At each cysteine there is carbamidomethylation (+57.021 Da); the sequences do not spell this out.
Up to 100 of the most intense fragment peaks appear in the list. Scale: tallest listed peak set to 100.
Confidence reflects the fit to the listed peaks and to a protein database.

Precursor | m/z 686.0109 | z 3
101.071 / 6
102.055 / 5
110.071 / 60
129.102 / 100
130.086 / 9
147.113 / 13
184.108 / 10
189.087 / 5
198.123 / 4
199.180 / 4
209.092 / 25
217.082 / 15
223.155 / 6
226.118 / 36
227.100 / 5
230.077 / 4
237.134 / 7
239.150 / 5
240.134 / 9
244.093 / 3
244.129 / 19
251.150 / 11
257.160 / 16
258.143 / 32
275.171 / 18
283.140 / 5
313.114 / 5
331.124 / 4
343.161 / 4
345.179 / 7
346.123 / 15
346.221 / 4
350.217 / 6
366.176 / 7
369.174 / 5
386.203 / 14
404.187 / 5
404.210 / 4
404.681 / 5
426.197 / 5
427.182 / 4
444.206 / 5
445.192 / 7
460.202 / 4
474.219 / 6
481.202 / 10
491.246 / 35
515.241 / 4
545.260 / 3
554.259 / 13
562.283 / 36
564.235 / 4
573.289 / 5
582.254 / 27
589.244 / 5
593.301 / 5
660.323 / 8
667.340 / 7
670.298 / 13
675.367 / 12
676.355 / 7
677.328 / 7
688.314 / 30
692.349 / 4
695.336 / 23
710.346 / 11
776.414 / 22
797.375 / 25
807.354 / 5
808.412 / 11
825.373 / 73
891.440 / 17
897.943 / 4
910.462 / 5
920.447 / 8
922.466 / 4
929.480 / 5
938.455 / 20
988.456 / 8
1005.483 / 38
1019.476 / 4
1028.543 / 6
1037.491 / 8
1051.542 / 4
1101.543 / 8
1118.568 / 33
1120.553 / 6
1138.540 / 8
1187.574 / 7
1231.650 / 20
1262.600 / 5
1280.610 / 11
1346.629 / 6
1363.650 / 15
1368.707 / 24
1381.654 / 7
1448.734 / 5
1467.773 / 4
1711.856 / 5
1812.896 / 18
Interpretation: DKTDEVHLLNDTLASEQK
Posterior probability: 99%
Mass error: -0.6 ppm; Cleavages seen: 16 of 17
Matched peaks: 101.071 -> Imm-Q; 102.055 -> Imm-E; 110.071 -> Imm-H; 129.102 -> y1-H2O; 130.086 -> y1-NH3; 147.113 -> y1; 189.087 -> internal TD-CO; 217.082 -> internal TD; 223.155 -> internal HL-CO; 226.118 -> b2-H2O; 227.100 -> b2-NH3; 230.077 -> internal ND; 237.134 -> internal VH; 244.129 -> b2; 251.150 -> internal HL; 257.160 -> y2-H2O; 258.143 -> y2-NH3; 275.171 -> y2; 313.114 -> internal NDT-H2O; 331.124 -> internal NDT; 343.161 -> internal LND; 345.179 -> b3; 346.123 -> internal TDE; 350.217 -> internal VHL; 366.176 -> internal EVH; 386.203 -> y3-H2O; 404.187 -> b7-H2O^2; 404.210 -> y3; 404.681 -> b7-NH3^2; 444.206 -> internal LNDT; 445.192 -> internal TDEV; 460.202 -> b4; 474.219 -> y4-NH3; 481.202 -> internal DEVH; 491.246 -> y4; 545.260 -> y5-NH3; 562.283 -> y5; 589.244 -> b5; 660.323 -> a6; 670.298 -> b6-H2O; 675.367 -> y6; 688.314 -> b6; 776.414 -> y7; 797.375 -> a7; 825.373 -> b7; 891.440 -> y8; 897.943 -> y16-H2O^2; 910.462 -> a8; 920.447 -> b8-H2O; 938.455 -> b8; 988.456 -> y9-NH3; 1005.483 -> y9; 1051.542 -> b9; 1101.543 -> y10-NH3; 1118.568 -> y10; 1231.650 -> y11; 1262.600 -> b11-H2O; 1280.610 -> b11; 1363.650 -> b12-H2O; 1368.707 -> y12; 1381.654 -> b12; 1467.773 -> y13; 1711.856 -> y15; 1812.896 -> y16

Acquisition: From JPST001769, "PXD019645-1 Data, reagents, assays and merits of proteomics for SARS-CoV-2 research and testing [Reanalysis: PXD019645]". The proteins were cleaved with trypsin. Instrument = Orbitrap Fusion Lumos.